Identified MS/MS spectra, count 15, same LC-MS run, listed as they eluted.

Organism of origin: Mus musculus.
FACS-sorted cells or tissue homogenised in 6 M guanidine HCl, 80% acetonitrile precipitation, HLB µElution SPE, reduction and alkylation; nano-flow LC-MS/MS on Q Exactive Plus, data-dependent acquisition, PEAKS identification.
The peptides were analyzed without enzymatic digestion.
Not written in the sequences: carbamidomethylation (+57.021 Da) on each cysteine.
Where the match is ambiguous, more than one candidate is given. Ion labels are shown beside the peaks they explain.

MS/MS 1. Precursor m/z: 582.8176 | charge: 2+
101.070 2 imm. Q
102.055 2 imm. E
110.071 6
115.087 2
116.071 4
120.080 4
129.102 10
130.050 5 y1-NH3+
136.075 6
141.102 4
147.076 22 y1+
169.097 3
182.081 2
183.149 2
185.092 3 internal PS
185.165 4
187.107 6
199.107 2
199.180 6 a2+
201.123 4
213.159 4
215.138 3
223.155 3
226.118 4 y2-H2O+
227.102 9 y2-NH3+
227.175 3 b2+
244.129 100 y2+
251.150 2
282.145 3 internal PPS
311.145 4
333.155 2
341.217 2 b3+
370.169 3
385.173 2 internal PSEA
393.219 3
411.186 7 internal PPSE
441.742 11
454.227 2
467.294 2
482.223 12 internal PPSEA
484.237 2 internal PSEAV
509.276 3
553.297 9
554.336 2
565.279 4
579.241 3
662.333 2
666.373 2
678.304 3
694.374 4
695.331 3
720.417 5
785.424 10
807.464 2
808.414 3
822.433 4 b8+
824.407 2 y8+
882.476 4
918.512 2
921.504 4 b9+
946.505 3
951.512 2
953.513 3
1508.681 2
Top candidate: ILNPPSEAVPQ - 0.90
Cleavages seen: 5 of 10

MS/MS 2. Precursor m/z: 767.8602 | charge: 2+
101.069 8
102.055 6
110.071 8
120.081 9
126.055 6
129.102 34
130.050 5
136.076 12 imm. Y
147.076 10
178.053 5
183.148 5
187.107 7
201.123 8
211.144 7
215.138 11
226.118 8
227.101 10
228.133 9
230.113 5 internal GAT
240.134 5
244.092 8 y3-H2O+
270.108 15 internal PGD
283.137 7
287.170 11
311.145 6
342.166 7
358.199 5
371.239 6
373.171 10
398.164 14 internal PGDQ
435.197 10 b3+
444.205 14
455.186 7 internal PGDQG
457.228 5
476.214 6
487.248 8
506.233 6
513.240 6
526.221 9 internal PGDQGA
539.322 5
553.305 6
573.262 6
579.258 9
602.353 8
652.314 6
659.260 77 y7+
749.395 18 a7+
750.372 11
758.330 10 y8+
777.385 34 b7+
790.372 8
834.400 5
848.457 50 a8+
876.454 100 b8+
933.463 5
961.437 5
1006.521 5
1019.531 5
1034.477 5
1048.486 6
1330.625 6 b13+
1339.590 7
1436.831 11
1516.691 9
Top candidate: RYDGATIVPGDQGAD - 0.90
Cleavages seen: 4 of 14

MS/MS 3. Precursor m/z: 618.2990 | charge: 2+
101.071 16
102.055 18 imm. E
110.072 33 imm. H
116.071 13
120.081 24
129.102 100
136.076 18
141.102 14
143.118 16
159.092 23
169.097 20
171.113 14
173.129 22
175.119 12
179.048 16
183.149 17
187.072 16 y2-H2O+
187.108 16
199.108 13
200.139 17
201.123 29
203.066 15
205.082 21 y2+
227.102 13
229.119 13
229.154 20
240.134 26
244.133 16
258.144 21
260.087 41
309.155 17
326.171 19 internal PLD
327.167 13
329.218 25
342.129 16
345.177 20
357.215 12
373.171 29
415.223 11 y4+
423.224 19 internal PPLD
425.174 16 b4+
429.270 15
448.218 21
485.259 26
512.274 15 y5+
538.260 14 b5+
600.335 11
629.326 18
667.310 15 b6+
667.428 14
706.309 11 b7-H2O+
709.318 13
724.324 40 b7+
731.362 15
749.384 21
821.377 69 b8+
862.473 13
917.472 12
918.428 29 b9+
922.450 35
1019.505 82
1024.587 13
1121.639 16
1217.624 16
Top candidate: ATHDLEGPPLDA - 0.99
Cleavages seen: 7 of 11

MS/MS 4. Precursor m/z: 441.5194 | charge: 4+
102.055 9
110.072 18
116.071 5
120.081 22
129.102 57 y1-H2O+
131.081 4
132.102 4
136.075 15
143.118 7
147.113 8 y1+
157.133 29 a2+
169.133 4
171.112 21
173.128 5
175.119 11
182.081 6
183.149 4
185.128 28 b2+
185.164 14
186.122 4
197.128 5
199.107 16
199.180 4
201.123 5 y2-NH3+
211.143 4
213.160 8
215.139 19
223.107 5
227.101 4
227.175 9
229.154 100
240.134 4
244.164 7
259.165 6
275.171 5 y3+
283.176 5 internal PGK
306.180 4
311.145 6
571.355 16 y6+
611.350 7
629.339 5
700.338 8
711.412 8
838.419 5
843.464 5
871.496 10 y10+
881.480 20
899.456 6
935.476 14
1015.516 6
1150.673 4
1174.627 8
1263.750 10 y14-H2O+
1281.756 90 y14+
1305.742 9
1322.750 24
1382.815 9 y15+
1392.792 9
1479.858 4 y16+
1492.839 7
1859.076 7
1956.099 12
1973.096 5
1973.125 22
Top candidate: ALVPTPGKKGAATPAKGAK - 0.90
Cleavages seen: 8 of 18

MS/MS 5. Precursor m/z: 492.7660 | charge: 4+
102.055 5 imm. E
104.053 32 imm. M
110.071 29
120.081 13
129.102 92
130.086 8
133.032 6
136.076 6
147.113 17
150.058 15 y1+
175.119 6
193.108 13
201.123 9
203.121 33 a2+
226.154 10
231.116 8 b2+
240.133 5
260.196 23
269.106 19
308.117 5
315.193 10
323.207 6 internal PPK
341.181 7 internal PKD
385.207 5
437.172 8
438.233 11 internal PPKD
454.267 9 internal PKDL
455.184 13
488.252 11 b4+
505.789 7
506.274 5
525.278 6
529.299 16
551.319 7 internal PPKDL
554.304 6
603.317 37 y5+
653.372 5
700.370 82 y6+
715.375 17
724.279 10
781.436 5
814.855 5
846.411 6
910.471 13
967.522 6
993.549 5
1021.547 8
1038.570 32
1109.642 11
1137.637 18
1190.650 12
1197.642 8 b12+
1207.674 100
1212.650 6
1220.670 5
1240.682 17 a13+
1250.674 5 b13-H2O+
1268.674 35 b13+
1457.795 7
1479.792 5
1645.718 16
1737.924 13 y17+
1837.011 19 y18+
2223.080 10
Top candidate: MVKEQKGKGPGGAPPKDLM - 0.90
Cleavages seen: 7 of 18

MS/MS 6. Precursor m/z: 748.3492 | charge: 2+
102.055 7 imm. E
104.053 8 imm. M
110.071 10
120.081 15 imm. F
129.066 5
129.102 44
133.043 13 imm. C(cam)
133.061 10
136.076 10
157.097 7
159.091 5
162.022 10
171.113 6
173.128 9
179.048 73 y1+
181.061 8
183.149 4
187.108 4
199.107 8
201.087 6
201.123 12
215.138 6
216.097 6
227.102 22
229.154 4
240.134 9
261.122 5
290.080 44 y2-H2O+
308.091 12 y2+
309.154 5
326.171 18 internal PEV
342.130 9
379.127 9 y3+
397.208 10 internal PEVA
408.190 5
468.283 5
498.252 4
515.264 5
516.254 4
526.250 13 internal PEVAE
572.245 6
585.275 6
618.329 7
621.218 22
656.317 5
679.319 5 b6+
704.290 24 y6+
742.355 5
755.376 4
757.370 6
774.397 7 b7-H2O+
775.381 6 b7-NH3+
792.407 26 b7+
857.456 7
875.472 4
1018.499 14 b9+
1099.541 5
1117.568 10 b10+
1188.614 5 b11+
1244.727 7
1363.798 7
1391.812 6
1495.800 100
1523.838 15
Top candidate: MKGNFTLPEVAEC - 0.99
Cleavages seen: 6 of 12

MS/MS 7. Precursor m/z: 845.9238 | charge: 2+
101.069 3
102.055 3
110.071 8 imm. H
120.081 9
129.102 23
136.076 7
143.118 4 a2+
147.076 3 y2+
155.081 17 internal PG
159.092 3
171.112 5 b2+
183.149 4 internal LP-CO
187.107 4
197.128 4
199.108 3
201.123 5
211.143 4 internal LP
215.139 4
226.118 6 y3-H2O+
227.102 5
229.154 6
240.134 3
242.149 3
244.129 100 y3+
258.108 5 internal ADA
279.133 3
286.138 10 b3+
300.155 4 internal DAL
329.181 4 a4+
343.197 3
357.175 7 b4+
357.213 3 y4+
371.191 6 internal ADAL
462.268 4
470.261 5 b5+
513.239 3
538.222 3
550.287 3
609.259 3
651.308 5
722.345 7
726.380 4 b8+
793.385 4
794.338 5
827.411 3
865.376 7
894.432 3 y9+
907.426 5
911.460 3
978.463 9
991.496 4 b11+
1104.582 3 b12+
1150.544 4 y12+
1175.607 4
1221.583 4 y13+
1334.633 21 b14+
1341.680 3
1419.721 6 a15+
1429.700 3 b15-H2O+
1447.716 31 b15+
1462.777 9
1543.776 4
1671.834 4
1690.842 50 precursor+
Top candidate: VADALANAAGHLDDLPGA - 0.99
Cleavages seen: 12 of 17

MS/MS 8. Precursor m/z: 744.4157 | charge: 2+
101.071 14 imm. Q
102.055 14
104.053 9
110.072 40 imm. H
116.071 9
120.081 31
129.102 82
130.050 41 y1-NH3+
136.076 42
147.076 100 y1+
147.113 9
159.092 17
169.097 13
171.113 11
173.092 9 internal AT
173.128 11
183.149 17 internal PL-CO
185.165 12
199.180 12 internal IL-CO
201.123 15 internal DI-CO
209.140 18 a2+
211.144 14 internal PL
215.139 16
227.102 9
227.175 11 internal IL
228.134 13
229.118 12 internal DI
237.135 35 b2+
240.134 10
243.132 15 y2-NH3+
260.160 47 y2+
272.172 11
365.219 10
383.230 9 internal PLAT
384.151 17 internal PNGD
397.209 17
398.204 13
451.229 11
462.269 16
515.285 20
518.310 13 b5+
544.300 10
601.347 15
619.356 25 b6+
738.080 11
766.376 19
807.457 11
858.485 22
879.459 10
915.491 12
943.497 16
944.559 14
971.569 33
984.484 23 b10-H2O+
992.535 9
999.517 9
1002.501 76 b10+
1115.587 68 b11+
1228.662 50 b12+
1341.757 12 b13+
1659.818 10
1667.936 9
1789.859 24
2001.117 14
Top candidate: HVPLATPNGDILIQ - 0.99
Cleavages seen: 7 of 13

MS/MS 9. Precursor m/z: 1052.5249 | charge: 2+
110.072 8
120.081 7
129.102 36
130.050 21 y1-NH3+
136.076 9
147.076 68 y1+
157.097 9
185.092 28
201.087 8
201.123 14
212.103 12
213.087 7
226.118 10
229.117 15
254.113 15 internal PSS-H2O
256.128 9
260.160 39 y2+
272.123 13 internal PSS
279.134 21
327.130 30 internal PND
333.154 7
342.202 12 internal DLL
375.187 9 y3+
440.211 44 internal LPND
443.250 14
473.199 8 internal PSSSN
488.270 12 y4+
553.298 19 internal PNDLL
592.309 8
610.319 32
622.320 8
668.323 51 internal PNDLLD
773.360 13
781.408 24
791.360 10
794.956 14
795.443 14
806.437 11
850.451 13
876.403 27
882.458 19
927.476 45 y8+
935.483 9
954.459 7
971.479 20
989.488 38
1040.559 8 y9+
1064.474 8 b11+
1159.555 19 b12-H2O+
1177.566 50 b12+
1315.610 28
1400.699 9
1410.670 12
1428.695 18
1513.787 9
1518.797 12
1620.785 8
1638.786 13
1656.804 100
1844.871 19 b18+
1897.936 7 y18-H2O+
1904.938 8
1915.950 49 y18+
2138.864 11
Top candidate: STPSSSNSTSKLPNDLLDLQ - 0.90
Cleavages seen: 7 of 19

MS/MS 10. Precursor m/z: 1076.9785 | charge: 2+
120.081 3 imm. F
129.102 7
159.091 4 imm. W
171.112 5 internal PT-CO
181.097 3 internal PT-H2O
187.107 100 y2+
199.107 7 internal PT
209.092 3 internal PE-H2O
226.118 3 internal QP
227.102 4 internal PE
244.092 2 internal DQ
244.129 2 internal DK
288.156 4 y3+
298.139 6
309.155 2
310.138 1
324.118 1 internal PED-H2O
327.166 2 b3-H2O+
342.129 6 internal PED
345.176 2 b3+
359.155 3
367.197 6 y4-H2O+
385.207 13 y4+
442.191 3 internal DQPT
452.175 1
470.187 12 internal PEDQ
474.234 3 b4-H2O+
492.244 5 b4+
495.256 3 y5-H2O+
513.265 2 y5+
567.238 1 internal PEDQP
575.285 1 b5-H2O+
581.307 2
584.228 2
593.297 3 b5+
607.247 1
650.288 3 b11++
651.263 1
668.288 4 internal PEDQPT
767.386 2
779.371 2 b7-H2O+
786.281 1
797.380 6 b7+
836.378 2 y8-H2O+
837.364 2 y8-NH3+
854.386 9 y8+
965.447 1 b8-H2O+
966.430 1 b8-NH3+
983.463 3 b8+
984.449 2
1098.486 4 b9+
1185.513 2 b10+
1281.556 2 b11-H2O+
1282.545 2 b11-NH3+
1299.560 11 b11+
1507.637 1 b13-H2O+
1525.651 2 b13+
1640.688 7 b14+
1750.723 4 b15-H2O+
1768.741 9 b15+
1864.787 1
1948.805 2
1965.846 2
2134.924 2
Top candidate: TDKFTGFWDSNPEDQPTPA - 0.99
Cleavages seen: 13 of 18

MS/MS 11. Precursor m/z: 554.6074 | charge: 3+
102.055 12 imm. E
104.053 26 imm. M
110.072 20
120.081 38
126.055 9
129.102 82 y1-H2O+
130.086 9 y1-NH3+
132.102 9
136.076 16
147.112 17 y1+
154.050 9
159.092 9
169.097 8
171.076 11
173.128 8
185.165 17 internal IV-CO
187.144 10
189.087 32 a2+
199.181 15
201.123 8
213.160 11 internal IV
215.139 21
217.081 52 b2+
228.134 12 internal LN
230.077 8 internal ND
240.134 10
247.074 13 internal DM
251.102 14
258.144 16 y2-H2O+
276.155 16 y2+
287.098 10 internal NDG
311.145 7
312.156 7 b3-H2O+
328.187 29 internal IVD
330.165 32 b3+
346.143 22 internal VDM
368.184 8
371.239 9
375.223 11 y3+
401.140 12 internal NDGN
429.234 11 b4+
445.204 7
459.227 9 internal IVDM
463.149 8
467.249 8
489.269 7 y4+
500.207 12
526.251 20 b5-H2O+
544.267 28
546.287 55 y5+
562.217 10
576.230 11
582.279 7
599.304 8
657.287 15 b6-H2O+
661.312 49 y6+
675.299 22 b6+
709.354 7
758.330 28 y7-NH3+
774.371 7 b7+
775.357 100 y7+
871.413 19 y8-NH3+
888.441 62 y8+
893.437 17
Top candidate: SEIVDMVLNDGNVEK - 0.99
Cleavages seen: 12 of 14

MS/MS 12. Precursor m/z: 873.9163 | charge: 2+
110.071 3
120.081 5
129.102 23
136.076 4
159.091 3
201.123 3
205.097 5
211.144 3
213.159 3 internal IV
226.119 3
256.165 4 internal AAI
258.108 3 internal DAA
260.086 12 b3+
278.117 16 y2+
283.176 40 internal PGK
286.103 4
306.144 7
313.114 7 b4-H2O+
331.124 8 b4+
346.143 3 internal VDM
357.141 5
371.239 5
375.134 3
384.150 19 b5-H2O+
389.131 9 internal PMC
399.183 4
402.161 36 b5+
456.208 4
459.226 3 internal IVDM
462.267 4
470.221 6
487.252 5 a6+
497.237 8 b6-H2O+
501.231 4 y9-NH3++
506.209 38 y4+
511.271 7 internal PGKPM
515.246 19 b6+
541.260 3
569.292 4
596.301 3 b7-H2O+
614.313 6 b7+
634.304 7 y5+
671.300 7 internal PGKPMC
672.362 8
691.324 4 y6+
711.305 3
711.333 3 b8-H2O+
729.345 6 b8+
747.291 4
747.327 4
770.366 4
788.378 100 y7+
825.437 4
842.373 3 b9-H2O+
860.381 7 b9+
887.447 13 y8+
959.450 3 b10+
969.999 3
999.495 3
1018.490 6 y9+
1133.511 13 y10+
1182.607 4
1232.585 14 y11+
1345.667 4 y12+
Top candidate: SGDAAIVDMVPGKPMCV - 0.99
Cleavages seen: 12 of 16

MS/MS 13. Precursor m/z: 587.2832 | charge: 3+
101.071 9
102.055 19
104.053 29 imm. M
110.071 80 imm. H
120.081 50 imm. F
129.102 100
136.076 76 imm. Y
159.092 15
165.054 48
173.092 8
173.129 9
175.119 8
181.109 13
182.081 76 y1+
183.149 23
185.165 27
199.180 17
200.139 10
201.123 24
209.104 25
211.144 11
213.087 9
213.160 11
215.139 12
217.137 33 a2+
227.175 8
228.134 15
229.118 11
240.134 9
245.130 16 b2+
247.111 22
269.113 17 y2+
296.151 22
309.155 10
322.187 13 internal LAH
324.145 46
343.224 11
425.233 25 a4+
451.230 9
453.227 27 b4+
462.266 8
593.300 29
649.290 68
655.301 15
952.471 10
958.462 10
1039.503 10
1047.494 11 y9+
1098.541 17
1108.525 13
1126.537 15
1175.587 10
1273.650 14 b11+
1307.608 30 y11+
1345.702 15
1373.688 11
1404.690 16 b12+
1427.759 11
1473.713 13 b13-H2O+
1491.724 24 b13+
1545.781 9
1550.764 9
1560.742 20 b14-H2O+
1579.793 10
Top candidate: MLAHPYGFTRVMSSY - 0.99
Cleavages seen: 7 of 14

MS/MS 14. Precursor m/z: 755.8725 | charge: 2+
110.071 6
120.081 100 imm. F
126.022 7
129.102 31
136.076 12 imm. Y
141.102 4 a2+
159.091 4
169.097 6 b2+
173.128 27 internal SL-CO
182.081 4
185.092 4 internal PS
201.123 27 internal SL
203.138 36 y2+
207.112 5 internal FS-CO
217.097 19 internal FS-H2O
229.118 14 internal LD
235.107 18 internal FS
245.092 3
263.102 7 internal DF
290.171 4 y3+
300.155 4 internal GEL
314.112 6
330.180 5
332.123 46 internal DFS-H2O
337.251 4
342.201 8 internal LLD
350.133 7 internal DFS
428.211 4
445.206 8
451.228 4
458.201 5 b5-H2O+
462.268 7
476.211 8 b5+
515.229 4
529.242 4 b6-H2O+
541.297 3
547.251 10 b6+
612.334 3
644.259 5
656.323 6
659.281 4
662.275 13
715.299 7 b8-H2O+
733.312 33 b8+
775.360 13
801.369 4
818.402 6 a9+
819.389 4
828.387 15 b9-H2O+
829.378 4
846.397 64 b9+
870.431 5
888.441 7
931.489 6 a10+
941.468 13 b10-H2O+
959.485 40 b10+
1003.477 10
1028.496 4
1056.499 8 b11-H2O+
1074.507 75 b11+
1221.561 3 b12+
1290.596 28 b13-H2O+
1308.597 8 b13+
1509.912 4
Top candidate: APSYGAGELLDFSLA - 0.99
Cleavages seen: 9 of 14

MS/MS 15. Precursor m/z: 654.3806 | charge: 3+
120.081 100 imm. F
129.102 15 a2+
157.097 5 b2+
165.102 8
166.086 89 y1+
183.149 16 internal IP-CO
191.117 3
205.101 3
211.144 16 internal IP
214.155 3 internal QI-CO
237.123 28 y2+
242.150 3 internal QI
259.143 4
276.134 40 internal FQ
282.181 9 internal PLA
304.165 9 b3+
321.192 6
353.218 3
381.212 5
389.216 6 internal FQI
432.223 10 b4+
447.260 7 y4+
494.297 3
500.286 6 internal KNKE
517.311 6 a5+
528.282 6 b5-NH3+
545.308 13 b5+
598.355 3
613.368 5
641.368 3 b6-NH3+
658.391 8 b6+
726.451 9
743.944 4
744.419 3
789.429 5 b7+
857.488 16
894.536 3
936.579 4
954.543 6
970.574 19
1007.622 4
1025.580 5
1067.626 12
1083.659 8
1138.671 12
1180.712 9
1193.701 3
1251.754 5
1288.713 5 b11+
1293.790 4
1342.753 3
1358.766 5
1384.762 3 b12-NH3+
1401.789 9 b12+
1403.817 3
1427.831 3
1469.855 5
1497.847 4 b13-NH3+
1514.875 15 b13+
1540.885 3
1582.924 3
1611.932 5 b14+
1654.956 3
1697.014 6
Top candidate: GVFQILMKNKELIPLAF - 0.99
Cleavages seen: 12 of 16